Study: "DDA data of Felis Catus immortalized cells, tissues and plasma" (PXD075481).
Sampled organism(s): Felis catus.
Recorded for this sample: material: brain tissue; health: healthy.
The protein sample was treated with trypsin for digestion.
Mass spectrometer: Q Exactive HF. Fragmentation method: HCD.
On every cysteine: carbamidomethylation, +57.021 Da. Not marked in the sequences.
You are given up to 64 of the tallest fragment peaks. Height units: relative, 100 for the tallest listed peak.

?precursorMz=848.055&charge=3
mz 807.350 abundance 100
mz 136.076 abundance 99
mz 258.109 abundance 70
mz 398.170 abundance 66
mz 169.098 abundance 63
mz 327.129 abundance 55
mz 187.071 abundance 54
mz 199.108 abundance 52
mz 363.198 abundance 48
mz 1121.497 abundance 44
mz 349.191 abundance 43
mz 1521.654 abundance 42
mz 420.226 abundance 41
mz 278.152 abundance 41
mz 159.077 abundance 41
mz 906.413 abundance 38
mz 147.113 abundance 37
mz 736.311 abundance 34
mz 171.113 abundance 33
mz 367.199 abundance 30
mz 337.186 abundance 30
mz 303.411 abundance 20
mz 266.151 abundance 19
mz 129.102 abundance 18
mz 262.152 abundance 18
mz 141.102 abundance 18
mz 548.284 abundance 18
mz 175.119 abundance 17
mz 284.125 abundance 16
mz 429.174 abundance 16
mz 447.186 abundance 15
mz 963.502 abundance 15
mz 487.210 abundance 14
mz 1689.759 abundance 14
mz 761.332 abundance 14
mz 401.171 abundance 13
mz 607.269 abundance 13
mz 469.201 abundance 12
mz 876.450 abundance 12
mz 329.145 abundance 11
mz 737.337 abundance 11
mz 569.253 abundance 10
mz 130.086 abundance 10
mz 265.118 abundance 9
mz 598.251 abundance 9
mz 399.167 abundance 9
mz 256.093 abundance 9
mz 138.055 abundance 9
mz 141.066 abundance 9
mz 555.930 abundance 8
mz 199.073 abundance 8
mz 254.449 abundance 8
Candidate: DAAASAPTPAPAPTSDSQVAEEDTSR (0.99)
Elemental formula: C103H164N30O45 | Calculated mass: 2541.1467 Da | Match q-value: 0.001 | Taxon: Felis catus | Residues the ladder does not order: D1-A2, S5-A6, P7-A10, P11-A12, P13-D16, S17-Q18, E22-D23
Assignments:
807.350,y7
258.109,b3
398.170,b5-H2O
169.098,internal AP
187.071,b2
199.108,internal PT
363.198,y3
1121.497,y10
1521.654,y14
159.077,a2
906.413,y8
736.311,y6
171.113,internal VA
367.199,internal APTP
337.186,internal PAPA
266.151,internal PAP
262.152,y2
141.102,internal AP-CO
175.119,y1
487.210,b6
1689.759,y16
761.332,y14^2
607.269,y5
469.201,b6-H2O
329.145,b4
569.253,internal PAPTSD